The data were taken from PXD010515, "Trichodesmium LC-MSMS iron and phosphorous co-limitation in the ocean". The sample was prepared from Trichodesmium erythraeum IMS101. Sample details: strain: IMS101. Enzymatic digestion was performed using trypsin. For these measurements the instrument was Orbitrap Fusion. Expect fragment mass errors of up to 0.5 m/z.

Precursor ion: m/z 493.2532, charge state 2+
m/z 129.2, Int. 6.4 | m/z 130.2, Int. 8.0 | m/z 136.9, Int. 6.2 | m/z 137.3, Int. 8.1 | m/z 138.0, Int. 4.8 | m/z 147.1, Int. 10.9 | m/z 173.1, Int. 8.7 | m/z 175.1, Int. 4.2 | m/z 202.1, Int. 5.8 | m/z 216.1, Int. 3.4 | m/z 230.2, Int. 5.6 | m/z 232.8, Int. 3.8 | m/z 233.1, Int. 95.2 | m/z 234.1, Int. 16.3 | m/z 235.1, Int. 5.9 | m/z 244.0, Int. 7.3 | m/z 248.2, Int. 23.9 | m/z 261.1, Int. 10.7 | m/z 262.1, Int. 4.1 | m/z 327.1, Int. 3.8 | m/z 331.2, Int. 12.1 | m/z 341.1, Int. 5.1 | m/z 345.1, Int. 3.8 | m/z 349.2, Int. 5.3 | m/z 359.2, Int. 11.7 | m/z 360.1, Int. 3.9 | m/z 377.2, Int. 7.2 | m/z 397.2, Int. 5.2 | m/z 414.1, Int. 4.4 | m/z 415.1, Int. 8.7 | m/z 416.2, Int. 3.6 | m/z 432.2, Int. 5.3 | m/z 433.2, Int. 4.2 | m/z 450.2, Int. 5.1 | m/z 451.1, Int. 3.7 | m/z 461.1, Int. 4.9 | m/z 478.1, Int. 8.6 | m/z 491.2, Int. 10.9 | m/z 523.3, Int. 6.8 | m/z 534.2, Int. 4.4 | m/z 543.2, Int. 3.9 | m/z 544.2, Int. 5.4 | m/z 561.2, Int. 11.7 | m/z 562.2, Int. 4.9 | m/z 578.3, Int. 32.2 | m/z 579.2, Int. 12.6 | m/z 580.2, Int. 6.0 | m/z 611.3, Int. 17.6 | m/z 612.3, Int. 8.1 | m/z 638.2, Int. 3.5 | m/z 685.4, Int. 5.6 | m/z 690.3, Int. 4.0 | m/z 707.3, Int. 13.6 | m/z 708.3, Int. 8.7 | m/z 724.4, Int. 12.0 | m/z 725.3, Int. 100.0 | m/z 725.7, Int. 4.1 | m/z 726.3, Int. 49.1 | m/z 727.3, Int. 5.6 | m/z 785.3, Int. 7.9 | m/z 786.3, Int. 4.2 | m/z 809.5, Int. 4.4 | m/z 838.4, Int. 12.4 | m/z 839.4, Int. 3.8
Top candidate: FIFSNETK
Confidence in the match: secure, 99%
Theoretical neutral mass: 984.4916 Da | Backbone bonds with an ion: 7 of 7 | Taxon: Trichodesmium erythraeum
Assigned peaks:
m/z 129.2, Int. 6.4 = y1-H2O | m/z 130.2, Int. 8.0 = ? | m/z 136.9, Int. 6.2 = ? | m/z 137.3, Int. 8.1 = ? | m/z 138.0, Int. 4.8 = ? | m/z 147.1, Int. 10.9 = y1 | m/z 173.1, Int. 8.7 = ? | m/z 175.1, Int. 4.2 = ? | m/z 202.1, Int. 5.8 = ? | m/z 216.1, Int. 3.4 = ? | m/z 230.2, Int. 5.6 = y2-H2O | m/z 232.8, Int. 3.8 = ? | m/z 233.1, Int. 95.2 = a2 | m/z 234.1, Int. 16.3 = ? | m/z 235.1, Int. 5.9 = ? | m/z 244.0, Int. 7.3 = ? | m/z 248.2, Int. 23.9 = y2 | m/z 261.1, Int. 10.7 = b2 | m/z 262.1, Int. 4.1 = ? | m/z 327.1, Int. 3.8 = ? | m/z 331.2, Int. 12.1 = ? | m/z 341.1, Int. 5.1 = ? | m/z 345.1, Int. 3.8 = ? | m/z 349.2, Int. 5.3 = ? | m/z 359.2, Int. 11.7 = y3-H2O | m/z 360.1, Int. 3.9 = ? | m/z 377.2, Int. 7.2 = y3 | m/z 397.2, Int. 5.2 = ? | m/z 414.1, Int. 4.4 = ? | m/z 415.1, Int. 8.7 = ? | m/z 416.2, Int. 3.6 = ? | m/z 432.2, Int. 5.3 = ? | m/z 433.2, Int. 4.2 = ? | m/z 450.2, Int. 5.1 = ? | m/z 451.1, Int. 3.7 = ? | m/z 461.1, Int. 4.9 = ? | m/z 478.1, Int. 8.6 = ? | m/z 491.2, Int. 10.9 = y4 | m/z 523.3, Int. 6.8 = ? | m/z 534.2, Int. 4.4 = ? | m/z 543.2, Int. 3.9 = ? | m/z 544.2, Int. 5.4 = ? | m/z 561.2, Int. 11.7 = y5-NH3 | m/z 562.2, Int. 4.9 = y5-NH3 13C | m/z 578.3, Int. 32.2 = y5 | m/z 579.2, Int. 12.6 = y5 13C | m/z 580.2, Int. 6.0 = ? | m/z 611.3, Int. 17.6 = ? | m/z 612.3, Int. 8.1 = ? | m/z 638.2, Int. 3.5 = ? | m/z 685.4, Int. 5.6 = ? | m/z 690.3, Int. 4.0 = ? | m/z 707.3, Int. 13.6 = y6-H2O | m/z 708.3, Int. 8.7 = ? | m/z 724.4, Int. 12.0 = ? | m/z 725.3, Int. 100.0 = y6 | m/z 725.7, Int. 4.1 = ? | m/z 726.3, Int. 49.1 = ? | m/z 727.3, Int. 5.6 = ? | m/z 785.3, Int. 7.9 = ? | m/z 786.3, Int. 4.2 = ? | m/z 809.5, Int. 4.4 = ? | m/z 838.4, Int. 12.4 = y7 | m/z 839.4, Int. 3.8 = ?